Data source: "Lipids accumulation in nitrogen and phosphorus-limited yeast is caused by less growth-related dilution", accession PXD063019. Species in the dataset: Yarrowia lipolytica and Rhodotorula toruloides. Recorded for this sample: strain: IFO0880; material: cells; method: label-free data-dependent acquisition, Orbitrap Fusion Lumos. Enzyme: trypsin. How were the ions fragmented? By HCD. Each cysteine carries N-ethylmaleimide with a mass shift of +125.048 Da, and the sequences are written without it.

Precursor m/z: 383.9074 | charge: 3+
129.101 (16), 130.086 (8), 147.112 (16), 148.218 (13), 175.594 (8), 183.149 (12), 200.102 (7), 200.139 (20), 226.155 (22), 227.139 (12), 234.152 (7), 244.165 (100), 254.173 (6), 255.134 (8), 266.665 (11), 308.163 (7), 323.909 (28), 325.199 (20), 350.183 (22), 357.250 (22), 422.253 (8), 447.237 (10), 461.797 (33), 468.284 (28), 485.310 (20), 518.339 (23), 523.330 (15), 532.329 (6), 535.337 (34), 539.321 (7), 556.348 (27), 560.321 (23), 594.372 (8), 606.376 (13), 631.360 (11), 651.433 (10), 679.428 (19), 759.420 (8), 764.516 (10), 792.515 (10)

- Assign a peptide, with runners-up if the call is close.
  NLRPLAQLPK
Match probability: 99%

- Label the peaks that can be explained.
  129.101 = y1-H2O, 130.086 = y1-NH3, 147.112 = y1, 200.102 = int AQ, 200.139 = a2, 226.155 = y2-H2O, 227.139 = y2-NH3, 244.165 = y2, 357.250 = y3, 461.797 = y8++, 468.284 = y4-NH3, 485.310 = y4, 518.339 = y9++, 539.321 = y5-NH3, 556.348 = y5, 594.372 = b5

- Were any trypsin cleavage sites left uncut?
  No missed cleavages.

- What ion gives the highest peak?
  The ion y2 gives the peak at m/z 244.165; it corresponds to the last 2 residues (PK), charge 1+.

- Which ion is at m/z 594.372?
  What appears at m/z 594.372 is b5, namely the first 5 residues (NLRPL), charge 1+.

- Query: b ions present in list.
  b5.